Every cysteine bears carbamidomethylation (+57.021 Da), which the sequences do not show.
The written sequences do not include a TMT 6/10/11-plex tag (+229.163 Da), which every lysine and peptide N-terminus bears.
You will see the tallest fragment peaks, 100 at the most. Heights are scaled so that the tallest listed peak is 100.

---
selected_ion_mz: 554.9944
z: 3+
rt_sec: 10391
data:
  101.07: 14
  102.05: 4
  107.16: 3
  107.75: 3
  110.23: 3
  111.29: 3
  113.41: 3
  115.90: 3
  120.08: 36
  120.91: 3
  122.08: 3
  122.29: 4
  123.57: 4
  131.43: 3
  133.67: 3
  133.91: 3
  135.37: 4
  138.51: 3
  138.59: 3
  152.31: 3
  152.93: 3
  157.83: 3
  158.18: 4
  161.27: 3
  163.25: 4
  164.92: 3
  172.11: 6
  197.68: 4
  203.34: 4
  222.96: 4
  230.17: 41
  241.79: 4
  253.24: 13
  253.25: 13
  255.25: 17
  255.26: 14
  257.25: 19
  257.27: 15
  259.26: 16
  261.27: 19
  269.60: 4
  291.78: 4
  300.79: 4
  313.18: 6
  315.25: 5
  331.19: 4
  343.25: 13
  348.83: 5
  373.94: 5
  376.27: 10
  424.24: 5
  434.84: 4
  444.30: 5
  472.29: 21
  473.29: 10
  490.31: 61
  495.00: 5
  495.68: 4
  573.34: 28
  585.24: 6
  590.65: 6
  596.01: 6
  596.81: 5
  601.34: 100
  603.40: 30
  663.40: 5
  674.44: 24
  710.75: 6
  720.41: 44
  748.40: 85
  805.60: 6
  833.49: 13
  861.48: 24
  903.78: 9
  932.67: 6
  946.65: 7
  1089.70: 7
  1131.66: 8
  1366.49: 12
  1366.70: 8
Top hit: LEEFIQALNK
P(correct): 99%
Alternative assignments: n/a
Mods: only the fixed ones
Formula: C71[13C]8H129N15[15N]2O21
Precursor error: -8.7 ppm
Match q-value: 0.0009
From protein: Optic atrophy protein 1 (MGAL_10B091414, A0A8B6EEU1)
Position in protein: 253-262
Species: Mytilus galloprovincialis
Precursor neutral mass: 1661.961 Da
Residues whose order the peaks leave open: none
Peaks accounted for: 101.07 = immonium Q | 102.05 = immonium E | 120.08 = immonium F | 230.17 = whole tag | 313.18 = IQA internal | 315.25 = a1 | 343.25 = b1 | 376.27 = y1 | 444.30 = a2 | 472.29 = b2 | 473.29 = y2-NH3 | 490.31 = y2 | 573.34 = a3 | 601.34 = b3 | 603.40 = y3 | 674.44 = y4 | 720.41 = a4 | 748.40 = b4 | 833.49 = a5 | 861.48 = b5

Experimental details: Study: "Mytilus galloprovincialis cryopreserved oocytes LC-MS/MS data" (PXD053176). The sample under study is from Mytilus galloprovincialis. Sample conditions: material: oocytes; multiplexed conditions: seawater control, DMSO 1.5 M, ethylene glycol 1.5 M, each cryoprotectant with flash freezing or monitored slow freezing; fraction: 7. Digestion protease: trypsin. The experiment used LTQ Orbitrap Elite as its mass spectrometer.